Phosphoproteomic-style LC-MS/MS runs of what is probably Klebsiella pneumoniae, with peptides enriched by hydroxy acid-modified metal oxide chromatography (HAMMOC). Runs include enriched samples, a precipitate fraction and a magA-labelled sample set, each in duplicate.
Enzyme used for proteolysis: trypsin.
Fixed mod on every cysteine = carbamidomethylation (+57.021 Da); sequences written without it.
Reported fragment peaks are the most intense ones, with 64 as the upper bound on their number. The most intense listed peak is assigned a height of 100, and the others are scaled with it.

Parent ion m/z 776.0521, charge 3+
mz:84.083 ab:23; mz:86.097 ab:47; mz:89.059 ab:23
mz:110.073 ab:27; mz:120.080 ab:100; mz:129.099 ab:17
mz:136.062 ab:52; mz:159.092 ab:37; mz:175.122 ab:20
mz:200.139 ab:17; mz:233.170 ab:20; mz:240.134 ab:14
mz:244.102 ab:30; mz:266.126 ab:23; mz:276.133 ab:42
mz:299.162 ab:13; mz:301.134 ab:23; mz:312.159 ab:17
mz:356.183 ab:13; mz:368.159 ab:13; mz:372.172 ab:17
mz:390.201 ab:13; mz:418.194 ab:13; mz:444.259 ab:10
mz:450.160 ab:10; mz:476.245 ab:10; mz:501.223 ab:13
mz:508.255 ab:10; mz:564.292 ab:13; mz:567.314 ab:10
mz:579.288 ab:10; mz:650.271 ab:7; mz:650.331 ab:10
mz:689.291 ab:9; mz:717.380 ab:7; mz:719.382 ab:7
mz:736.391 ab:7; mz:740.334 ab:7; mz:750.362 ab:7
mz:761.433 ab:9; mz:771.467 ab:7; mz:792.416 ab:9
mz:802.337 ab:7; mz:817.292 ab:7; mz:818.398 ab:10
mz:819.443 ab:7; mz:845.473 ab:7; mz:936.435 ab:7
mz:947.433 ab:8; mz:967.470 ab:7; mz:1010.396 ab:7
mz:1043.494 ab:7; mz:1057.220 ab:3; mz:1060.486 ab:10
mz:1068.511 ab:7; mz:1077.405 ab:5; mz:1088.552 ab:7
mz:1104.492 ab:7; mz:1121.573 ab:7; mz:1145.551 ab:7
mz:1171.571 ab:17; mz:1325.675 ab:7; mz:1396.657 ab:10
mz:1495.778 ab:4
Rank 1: AGFLWGGAVAAHQLEGGWQEGGK
Certainty: 90%
Mass error: +2.3 ppm | Explained intensity: 45% | Bonds covered: 8 of 22 | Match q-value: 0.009 | Order not shown by the fragments: A1-F3, L4-G7, A8-A10, H12-Q13, G16-Q19, E20-K23
Matched peaks:
- 84.083: imm(K-NH3)
- 86.097: imm(L/I)
- 110.073: imm(H)
- 120.080: imm(F)
- 159.092: imm(W)
- 276.133: b3
- 301.134: internal WGG
- 372.172: y7-H2O++
- 390.201: y4
- 501.223: y5-NH3
- 508.255: internal HQLE
- 818.398: y8
- 819.443: y16++
- 947.433: y9
- 1043.494: y10-NH3
- 1060.486: y10
- 1171.571: y11-NH3
- 1325.675: y12
- 1396.657: y13